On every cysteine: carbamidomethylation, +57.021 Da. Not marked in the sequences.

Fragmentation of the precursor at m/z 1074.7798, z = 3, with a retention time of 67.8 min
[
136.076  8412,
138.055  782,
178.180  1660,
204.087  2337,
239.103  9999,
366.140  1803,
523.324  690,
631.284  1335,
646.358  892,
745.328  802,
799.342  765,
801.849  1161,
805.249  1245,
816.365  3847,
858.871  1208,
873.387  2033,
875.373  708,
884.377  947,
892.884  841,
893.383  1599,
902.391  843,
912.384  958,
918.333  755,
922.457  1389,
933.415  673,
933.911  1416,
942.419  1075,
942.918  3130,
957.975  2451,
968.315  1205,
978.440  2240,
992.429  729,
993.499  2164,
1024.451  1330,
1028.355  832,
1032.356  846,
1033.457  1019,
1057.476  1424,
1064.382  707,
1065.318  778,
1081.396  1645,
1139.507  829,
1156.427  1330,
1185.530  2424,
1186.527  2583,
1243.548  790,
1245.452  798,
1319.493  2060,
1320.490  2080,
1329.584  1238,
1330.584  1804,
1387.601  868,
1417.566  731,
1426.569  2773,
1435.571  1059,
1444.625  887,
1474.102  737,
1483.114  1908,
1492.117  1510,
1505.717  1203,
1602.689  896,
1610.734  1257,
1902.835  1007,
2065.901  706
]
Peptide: FPSGNQGGAGPSQ(+0.98)GSGGGTGGSVYTEDNDDDLYG with an M+1 precursor, probability 90%
Mods: deamidation on Q13
Elemental formula: C132H189N37O58
Intensity explained: 43%
Observed mass: 3221.318 Da (M+1 peak)
Fragment ions: {"y2": 239.103, "immonium Y": 136.076, "b9": 816.365, "b13": 1186.527, "y11 iso1": 1320.490, "y11": 1319.493, "b10": 873.387, "b15": 1330.584, "b12": 1057.476, "b6": 631.284, "y10": 1156.427, "b23": 1902.835, "b19": 1602.689, "b17": 1444.625, "b16": 1387.601, "b8": 745.328, "b14": 1243.548, "b9-17": 799.342, "b24": 2065.901}

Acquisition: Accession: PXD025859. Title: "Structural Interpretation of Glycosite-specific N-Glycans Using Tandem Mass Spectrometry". Experimental condition: organism: Mus musculus; material: brain; treatment: hexosaminidase. Digest: trypsin. The peptide ions were fragmented by HCD; the mass spectrometer was Orbitrap Fusion Lumos.